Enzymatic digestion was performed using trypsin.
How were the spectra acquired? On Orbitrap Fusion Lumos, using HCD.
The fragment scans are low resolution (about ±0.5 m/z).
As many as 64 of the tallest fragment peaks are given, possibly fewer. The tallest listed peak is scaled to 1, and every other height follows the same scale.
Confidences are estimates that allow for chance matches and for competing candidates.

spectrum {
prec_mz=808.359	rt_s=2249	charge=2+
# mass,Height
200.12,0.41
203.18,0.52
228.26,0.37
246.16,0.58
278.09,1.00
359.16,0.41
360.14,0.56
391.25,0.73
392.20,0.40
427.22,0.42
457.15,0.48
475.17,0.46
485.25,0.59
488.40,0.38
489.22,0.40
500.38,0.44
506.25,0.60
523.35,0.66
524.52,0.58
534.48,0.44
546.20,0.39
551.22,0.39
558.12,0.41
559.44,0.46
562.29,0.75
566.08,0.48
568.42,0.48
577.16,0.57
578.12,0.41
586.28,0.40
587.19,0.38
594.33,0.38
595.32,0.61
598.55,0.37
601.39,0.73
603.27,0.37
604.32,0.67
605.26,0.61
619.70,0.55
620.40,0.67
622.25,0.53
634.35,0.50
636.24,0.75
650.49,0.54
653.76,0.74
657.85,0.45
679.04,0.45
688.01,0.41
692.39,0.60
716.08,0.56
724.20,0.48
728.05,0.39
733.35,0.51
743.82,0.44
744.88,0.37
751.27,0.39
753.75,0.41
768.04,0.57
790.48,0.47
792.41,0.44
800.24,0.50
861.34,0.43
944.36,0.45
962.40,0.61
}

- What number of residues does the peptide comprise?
  The peptide is 13 residues long.

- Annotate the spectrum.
  203.18 [a2], 246.16 [y2], 360.14 [y3 or b3], 475.17 [b4], 523.35 [y4], 604.32 [b5], 636.24 [y5], 751.27 [b6]

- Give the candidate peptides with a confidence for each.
  * TEEDEFQTIYNLN (very strong)

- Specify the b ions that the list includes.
  b4, b5 and b6.

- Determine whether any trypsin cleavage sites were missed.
  The peptide contains none.